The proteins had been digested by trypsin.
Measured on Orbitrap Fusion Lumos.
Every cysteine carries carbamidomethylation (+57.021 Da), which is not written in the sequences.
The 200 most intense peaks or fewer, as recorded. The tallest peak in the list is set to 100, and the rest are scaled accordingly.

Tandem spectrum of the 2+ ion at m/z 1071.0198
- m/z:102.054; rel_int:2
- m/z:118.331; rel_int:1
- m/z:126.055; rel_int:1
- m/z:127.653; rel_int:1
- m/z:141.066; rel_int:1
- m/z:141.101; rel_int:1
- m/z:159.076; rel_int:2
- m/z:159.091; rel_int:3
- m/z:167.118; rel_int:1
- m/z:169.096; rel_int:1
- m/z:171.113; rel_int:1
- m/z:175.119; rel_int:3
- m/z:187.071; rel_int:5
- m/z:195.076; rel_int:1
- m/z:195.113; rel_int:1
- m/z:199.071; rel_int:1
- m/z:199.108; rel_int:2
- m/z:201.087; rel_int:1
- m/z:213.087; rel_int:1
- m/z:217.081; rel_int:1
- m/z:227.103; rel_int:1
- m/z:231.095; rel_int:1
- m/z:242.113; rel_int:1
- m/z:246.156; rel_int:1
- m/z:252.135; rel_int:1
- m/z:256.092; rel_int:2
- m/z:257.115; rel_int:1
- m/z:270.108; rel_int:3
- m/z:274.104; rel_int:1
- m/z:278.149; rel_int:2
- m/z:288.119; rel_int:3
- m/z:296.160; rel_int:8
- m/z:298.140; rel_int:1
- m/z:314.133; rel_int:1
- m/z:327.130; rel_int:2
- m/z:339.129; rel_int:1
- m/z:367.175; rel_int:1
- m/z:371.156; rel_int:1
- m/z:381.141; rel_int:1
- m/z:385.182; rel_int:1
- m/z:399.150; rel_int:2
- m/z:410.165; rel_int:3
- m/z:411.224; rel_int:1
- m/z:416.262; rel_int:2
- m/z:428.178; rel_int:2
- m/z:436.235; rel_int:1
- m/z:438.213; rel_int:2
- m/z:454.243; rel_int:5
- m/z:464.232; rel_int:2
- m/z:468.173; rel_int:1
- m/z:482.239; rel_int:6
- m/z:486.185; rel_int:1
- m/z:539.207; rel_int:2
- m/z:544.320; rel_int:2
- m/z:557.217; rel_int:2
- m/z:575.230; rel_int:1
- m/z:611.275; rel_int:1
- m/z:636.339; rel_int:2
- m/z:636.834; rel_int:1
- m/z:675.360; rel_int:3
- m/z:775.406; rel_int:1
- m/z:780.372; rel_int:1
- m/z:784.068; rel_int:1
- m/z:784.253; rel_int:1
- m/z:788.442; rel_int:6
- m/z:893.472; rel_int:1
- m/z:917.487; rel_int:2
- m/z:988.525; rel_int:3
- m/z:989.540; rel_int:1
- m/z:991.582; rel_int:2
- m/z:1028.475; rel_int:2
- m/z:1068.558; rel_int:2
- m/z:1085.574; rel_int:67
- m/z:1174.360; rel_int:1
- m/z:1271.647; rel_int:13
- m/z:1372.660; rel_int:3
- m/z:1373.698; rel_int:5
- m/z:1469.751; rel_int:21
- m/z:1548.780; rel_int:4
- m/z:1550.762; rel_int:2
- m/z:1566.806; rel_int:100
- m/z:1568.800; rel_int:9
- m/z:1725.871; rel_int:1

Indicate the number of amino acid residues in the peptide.
Residue count: 20.

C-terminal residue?
Arginine, R.

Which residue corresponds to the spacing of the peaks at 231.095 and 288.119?
They sit 57.024 apart, and that matches glycine (G) (residue mass 57.021).

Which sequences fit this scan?
ETGESAPPTWPAELMQGLAR
P(correct): 99%

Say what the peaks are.
1566.806,y14
1085.574,y10
1469.751,y13
1271.647,y11
296.160,int PPT
482.239,int PPTW
788.442,y7
187.071,int GE
159.091,imm(W)
270.108,b3-H2O
175.119,y1
288.119,b3
988.525,y9
675.360,y6
256.092,int GES-H2O
278.149,int PPT-H2O
544.320,y5
102.054,a1
557.217,b6-H2O
159.076,int TG
1068.558,y10-NH3
199.108,int PT
917.487,y8
416.262,y4
399.150,b4-H2O
636.339,y11^2+
213.087,b2-H2O
298.140,int PAE
274.104,int GES
575.230,b6
195.113,int PP
486.185,b5-H2O
217.081,int ES
199.071,int ES-H2O
167.118,int PP-CO
411.224,int PAEL
246.156,y2
231.095,b2
171.113,int GL
141.066,int TG-H2O
201.087,int AE
141.101,int AP-CO
169.096,int AP